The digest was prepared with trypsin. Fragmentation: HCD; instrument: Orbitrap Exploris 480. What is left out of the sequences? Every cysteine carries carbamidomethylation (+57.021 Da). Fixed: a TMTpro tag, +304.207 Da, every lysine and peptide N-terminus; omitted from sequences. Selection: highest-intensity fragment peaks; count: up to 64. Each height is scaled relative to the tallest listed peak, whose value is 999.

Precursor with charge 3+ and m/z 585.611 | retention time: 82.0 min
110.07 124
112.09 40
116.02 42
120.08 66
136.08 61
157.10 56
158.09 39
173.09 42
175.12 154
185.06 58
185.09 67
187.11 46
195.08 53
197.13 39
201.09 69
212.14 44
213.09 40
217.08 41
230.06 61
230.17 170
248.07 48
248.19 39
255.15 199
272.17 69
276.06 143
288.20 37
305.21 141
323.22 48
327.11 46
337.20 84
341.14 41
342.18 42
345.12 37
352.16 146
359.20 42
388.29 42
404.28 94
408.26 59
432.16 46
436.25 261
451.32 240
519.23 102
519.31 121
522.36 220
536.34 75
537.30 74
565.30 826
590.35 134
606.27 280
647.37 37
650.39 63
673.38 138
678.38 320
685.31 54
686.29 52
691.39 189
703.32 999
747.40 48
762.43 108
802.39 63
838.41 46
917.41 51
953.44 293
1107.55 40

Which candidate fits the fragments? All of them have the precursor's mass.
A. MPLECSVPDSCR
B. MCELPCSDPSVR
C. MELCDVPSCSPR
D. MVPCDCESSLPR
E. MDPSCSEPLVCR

Chosen: C (MELCDVPSCSPR).

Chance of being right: 99%
Marked peaks: Imm-R-NH3 = 112.09, internal PS-CO = 157.10, y1-NH3 = 158.09, y1 = 175.12, internal PS = 185.09, internal VP = 197.13, internal SC-H2O = 230.06, internal SC = 248.07, y2-NH3 = 255.15, y2 = 272.17, internal CD = 276.06, whole tag = 305.21, internal PSC-H2O = 327.11, y3-NH3 = 342.18, internal PSC = 345.12, y6²⁺ = 352.16, y3 = 359.20, a1 = 408.26, internal PSCS = 432.16, b1 = 436.25, y4 = 519.23, a2 = 537.30, b2 = 565.30, y5 = 606.27, a3 = 650.39, b3 = 678.38, y6-H2O = 685.31, y6-NH3 = 686.29, y6 = 703.32, y7 = 802.39, b4 = 838.41, y8 = 917.41, b5 = 953.44